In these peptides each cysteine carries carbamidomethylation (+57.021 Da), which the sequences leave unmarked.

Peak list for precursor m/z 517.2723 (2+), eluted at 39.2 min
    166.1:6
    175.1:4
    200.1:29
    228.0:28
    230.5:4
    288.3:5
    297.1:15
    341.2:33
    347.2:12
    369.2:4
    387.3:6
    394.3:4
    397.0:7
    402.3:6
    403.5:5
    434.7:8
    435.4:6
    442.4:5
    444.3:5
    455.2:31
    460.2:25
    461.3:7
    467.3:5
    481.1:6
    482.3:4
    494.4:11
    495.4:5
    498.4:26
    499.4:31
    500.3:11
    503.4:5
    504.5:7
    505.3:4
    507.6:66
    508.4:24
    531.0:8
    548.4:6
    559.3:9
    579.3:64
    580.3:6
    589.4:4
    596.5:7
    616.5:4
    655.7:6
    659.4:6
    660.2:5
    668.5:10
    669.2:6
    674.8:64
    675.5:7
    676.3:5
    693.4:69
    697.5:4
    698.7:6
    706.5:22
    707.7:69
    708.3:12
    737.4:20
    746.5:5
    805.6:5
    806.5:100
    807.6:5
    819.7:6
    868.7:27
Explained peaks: 806.5 y7, 693.4 y6, 579.3 y5, 341.2 b3, 455.2 b4, 200.1 a2, 460.2 y8²⁺, 737.4 b7, 297.1 y2, 347.2 y6²⁺, 166.1 y1, 580.3 y5 iso1, 807.6 y7 iso1
Assignment: NILNPGKMF (90%)
Formula: C47H76N12O12S
Explained intensity: 41%
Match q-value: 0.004
Protein's organism: Bacillus subtilis
Precursor neutral mass: 1032.530 Da
Peptide ends: one end was not made by the enzyme

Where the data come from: organism=Bacillus subtilis subsp. subtilis str. 168. Conditions of this sample: strain: 168 trp+; material: cells (intracellular proteins); extract: Arg-C digest; method: LTQ Orbitrap Elite, CID. The fragmentation method was CID. Fragments were measured at unit resolution, so match them within 0.5 m/z.